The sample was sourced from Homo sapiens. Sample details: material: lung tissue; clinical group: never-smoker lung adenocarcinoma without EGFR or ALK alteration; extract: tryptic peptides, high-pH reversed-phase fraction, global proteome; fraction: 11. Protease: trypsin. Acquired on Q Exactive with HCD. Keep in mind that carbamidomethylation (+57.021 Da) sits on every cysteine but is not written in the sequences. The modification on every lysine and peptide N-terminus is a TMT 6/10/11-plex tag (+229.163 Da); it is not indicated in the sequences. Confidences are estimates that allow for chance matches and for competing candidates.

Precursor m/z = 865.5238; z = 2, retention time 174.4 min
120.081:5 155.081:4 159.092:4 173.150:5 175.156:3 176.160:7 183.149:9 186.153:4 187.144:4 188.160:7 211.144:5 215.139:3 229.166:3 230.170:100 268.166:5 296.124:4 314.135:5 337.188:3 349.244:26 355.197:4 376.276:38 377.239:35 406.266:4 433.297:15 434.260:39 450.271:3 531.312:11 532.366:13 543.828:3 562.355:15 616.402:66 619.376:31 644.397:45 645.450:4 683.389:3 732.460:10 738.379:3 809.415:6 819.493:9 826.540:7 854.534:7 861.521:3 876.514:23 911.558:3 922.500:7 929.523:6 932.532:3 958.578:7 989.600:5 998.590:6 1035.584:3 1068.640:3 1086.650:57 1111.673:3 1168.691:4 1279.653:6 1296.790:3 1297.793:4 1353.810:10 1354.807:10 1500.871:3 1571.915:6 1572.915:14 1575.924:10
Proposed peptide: FGPIPLGSLGWK, probability 99%
Mods: only the fixed ones
Chemical formula: C79[13C]8H134N16[15N]2O18
Theoretical neutral mass: 1729.0333 Da
Cleavages seen: 11 of 11
Source protein: NADH dehydrogenase [ubiquinone] 1 alpha subcomplex subunit 9, mitochondrial (NDUFA9, Q16795)
Protein positions: 223-234
Order not shown by the fragments: none
Assigned peaks:
| m/z | ion |
|---|---|
| 376.276 | y1 |
| 562.355 | y2 |
| 619.376 | y3 |
| 732.460 | y4 |
| 819.493 | y5 |
| 876.514 | y6 |
| 989.600 | y7 |
| 1086.650 | y8 |
| 543.828 | y8²⁺ |
| 1296.790 | y10 |
| 1353.810 | y11 |
| 377.239 | b1 |
| 434.260 | b2 |
| 531.312 | b3 |
| 644.397 | b4 |
| 854.534 | b6 |
| 911.558 | b7 |
| 998.590 | b8 |
| 1111.673 | b9 |
| 1168.691 | b10 |
| 1068.640 | y8-H2O |
| 349.244 | a1 |
| 406.266 | a2 |
| 616.402 | a4 |
| 826.540 | a6 |
| 155.081 | int. GP |
| 183.149 | int. PI-CO |
| 211.144 | int. PI |
| 268.166 | int. GPI |
| 355.197 | int. PLGS |
| 120.081 | immonium F |
| 159.092 | immonium W |
| 230.170 | cleaved tag |
| 1297.793 | y10 isotope |
| 1354.807 | y11 isotope |